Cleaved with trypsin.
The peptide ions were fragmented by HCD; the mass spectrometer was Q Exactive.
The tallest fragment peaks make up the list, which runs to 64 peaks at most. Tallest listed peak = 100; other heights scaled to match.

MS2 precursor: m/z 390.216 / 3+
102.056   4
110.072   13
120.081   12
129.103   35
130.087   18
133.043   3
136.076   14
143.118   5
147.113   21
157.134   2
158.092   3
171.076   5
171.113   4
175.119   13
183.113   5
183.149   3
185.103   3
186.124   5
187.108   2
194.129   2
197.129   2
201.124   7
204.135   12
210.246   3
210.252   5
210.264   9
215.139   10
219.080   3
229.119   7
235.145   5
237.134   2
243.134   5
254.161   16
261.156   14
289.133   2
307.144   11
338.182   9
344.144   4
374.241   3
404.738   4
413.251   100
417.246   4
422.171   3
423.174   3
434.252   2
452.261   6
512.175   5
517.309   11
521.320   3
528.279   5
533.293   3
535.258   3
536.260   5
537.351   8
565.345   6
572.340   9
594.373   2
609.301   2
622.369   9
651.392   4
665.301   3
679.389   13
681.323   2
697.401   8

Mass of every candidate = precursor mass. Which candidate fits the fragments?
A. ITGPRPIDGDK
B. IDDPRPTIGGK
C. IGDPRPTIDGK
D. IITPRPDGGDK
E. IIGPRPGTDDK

B, IDDPRPTIGGK.

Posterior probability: 99%
Labelled peaks: 129.103: y1-H2O | 130.087: y1-NH3 | 147.113: y1 | 186.124: y2-H2O | 187.108: y2-NH3 | 201.124: a2 | 204.135: y2 | 229.119: b2 | 261.156: y3 | 344.144: b3 | 374.241: y4 | 404.738: y8-NH3^2 | 413.251: y8^2 | 452.261: int. PRPT | 528.279: y10^2 | 565.345: int. PRPTI | 572.340: y6 | 622.369: int. PRPTIG